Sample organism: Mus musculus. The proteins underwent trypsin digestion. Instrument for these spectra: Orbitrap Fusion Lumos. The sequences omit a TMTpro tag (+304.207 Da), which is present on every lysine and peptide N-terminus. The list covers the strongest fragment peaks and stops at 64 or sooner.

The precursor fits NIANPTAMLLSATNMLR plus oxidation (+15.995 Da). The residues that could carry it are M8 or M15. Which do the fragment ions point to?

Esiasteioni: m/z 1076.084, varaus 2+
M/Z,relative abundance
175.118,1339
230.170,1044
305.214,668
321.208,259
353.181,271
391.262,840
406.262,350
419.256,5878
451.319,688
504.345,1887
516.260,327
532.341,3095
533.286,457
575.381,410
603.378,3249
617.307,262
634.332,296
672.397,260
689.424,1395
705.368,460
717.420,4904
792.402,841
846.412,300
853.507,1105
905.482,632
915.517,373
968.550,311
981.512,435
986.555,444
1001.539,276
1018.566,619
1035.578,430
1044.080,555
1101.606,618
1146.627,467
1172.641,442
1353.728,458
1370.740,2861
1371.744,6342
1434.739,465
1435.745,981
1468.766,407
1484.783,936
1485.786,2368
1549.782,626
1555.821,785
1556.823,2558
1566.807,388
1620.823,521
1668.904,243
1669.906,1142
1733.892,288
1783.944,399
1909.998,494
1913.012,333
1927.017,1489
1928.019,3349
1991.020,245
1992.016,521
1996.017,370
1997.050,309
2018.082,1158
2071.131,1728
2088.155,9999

Modified at M8: NIANPTAM(+15.99)LLSATNMLR. It is M8, and not M15, that fits y(7) at 792.402, y(8) at 905.482 and y(9) at 1018.566.

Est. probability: 99%
Labelled peaks: 175.118 -> y(1) +R | 533.286 -> y(4) +NML | 634.332 -> y(5) +T | 705.368 -> y(6) +A | 792.402 -> y(7) +S | 905.482 -> y(8) +L | 1018.566 -> y(9) +L | 1434.739 -> y(13) | 419.256 -> b(1) +N | 532.341 -> b(2) +I | 603.378 -> b(3) +A | 717.420 -> b(4) +N | 915.517 -> b(6) +PT | 986.555 -> b(7) +A | 516.260 -> y(4)-NH3 | 617.307 -> y(5)-NH3 | 1001.539 -> y(9)-NH3 | 1101.606 -> y(10)-CH4SO | 1172.641 -> y(11)-CH4SO | 1370.740 -> y(13)-CH4SO | 1484.783 -> y(14)-CH4SO | 1555.821 -> y(15)-CH4SO | 1668.904 -> y(16)-CH4SO | 968.550 -> b(7)-H2O | 391.262 -> a(1) | 504.345 -> a(2) | 575.381 -> a(3) | 689.424 -> a(4) | 1044.080 -> precursor-CH4SO^2 | 305.214 -> whole tag